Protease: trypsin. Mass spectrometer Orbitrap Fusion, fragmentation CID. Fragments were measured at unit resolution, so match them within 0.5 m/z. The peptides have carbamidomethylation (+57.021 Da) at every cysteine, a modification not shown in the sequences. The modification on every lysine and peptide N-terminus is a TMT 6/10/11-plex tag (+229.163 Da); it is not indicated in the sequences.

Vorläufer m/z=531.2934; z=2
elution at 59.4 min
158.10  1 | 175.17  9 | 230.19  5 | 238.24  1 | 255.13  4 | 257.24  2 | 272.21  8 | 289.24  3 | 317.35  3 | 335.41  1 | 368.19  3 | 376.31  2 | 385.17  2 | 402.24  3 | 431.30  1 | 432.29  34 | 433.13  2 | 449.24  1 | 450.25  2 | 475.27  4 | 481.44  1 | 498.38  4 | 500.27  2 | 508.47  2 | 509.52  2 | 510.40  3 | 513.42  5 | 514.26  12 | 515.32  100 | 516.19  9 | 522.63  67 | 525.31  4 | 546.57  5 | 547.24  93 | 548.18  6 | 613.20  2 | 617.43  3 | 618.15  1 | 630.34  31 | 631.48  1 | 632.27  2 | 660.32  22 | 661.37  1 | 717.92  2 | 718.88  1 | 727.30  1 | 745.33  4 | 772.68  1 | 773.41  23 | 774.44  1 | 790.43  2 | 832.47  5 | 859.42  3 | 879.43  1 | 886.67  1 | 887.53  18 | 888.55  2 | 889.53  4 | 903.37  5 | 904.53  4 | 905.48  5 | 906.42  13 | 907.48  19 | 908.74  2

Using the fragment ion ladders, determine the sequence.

Precursor record: m/z 531.2934 | charge 2+ | neutral mass 1060.572 Da.

Reading from the C-terminal end, the y series starts at water plus a proton (19.018):
y1 175.17: +156.15 = R
y3 402.24: +227.07 = possibly A + R, or L/I + N, or Q + V
y4 515.32: +113.08 = L/I
y5 630.34: +115.02 = D
y6 745.33: +114.99 = D
Between the last y ion and the whole peptide (MH+): 316.25 = S with the terminal +229.16

b series, read from the N-terminus, beginning at a proton (1.007):
b2 432.29: +431.28 = possibly A + M, or D + S, or T + T, after taking off the terminal +229.16
b3 547.24: +114.95 = D
b4 660.32: +113.08 = L/I
b5 773.41: +113.09 = L/I
b6 887.53: +114.12 = N
What is left from the last b ion to MH+ less water: 156.04 = R

The spectrum matches SDDILNR, whose calculated mass is 1060.572 Da. The steps do not tell L from I, so the letters chosen there are not shown by the ladders.

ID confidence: firm, 99%
Fragment matches:
ion	m/z
y1	175.17
y3	402.24
y4	515.32
y5	630.34
y6	745.33
b2	432.29
b3	547.24
b4	660.32
b5	773.41
b6	887.53
y2-NH3	272.21
y3-NH3	385.17
y4-NH3	498.38
a6	859.42
parent-H2O^2+	522.63
b2 M+1	433.13
y4 M+1	516.19
b3 M+1	548.18
y5 M+1	631.48
b4 M+1	661.37
b5 M+1	774.44
b6 M+1	888.55